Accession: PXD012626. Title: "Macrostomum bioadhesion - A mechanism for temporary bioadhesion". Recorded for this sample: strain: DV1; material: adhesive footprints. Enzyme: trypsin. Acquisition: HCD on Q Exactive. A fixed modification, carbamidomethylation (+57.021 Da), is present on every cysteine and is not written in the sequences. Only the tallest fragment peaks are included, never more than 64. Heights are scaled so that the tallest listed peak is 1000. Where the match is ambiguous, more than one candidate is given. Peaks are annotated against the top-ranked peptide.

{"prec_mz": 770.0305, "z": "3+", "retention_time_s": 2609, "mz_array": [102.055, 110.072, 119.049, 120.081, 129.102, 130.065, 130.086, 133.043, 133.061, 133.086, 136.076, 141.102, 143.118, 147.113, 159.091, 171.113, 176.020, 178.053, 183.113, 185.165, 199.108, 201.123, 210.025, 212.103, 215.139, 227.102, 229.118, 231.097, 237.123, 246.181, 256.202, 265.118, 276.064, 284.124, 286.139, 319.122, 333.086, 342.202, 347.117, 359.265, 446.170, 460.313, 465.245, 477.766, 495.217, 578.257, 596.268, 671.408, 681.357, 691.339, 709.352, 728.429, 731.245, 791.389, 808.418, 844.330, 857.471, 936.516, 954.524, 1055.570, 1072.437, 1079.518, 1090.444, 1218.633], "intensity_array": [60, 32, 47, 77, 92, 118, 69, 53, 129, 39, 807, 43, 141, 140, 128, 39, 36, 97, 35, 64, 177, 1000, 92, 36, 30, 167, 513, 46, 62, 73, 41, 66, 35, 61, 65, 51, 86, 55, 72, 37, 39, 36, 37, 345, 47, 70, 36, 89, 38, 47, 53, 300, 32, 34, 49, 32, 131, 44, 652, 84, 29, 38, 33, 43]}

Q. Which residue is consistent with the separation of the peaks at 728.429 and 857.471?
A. The separation is 129.042, consistent with glutamate (E) at residue mass 129.043.

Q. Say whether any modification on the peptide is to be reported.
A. No modifications to list.

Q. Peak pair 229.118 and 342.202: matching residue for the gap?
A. The interval measures 113.084 and matches leucine or isoleucine (L/I), residue mass 113.084.

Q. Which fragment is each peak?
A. 102.055: imm. E | 129.102: y1-H2O | 130.086: y1-NH3 | 133.043: imm. C(cam) | 136.076: imm. Y | 143.118: int LG-CO | 147.113: y1 | 159.091: imm. W | 171.113: int LG | 199.108: int TP | 201.123: a2 | 212.103: int PN | 215.139: int TL | 227.102: int PE | 229.118: b2 | 231.097: int TE | 237.123: int YT-CO | 246.181: y2 | 265.118: int YT | 276.064: int DC | 284.124: int PEG | 286.139: int LGD | 319.122: int CW-CO | 333.086: int GDC | 342.202: b3 | 347.117: int CW | 359.265: y3 | 446.170: int LGDC | 460.313: y4 | 477.766: y9++ | 495.217: int PEGPN | 596.268: int PEGPNT | 671.408: y6 | 728.429: y7 | 857.471: y8 | 936.516: y9-H2O | 954.524: y9 | 1055.570: y10 | 1072.437: b9-H2O | 1090.444: b9 | 1218.633: y11

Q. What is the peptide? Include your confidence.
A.
- DILGDCWTEYTPEGPNTLVK (99%)

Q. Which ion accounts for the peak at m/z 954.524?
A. m/z 954.524 is y9: the last 9 residues (PEGPNTLVK), charge 1+.

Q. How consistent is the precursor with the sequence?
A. Theoretical m/z 770.0316; mass error -1.4 ppm.